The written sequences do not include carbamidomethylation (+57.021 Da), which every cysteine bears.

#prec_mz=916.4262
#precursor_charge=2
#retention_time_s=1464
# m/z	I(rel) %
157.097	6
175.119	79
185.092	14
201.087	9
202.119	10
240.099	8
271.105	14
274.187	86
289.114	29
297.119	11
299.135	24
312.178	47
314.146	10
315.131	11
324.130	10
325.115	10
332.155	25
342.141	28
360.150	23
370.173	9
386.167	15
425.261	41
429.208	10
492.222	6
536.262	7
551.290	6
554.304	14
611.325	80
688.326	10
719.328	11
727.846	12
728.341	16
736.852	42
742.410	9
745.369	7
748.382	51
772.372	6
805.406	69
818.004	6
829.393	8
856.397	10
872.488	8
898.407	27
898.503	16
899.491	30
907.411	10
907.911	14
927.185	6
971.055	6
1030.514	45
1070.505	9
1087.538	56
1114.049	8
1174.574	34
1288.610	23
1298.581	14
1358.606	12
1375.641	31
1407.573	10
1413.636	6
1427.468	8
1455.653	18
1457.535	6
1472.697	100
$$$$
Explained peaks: 175.119 is y1 +R, 312.178 is y2 +H, 425.261 is y3 +I, 554.304 is y4 +E, 611.325 is y5 +G, 748.382 is y6 +H, 805.406 is y7 +G, 1030.514 is y9 +PQ, 1087.538 is y10 +G, 1174.574 is y11 +S, 1288.610 is y12 +N, 1375.641 is y13 +S, 688.326 is y13++, 1472.697 is y14 +P, 736.852 is y14++, 772.372 is y15++ +A, 829.393 is y17++ +GG, 289.114 is b4, 360.150 is b5 +A, 1070.505 is y10-NH3, 1358.606 is y13-NH3, 727.846 is y14-H2O++, 728.341 is y14-NH3++, 271.105 is b4-H2O, 342.141 is b5-H2O, 332.155 is a5, 907.411 is precursor-H2O++, 907.911 is precursor-NH3++, 157.097 is int(PS-CO), 185.092 is int(PS), 299.135 is int(PSN), 324.130 is int(HGE), 370.173 is int(APSN), 386.167 is int(PSNS)
ID: SSGGAPSNSGPQGHGEIHR
Conf.: very high, 99%
Theoretical neutral mass: 1830.8357 Da
Mass error: +1.2 ppm
Share of listed intensity explained: 72%
Backbone bonds with an ion: 15 of 18
Protein: Protein FAM162B (FAM162B, Q5T6X4)
Precursor neutral mass: 1830.838 Da

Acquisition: Species sampled: Homo sapiens. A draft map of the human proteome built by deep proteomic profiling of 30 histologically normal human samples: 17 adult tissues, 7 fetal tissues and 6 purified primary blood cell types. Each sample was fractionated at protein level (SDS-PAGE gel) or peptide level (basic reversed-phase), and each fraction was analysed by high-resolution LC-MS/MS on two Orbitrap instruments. Ions fragmented via HCD.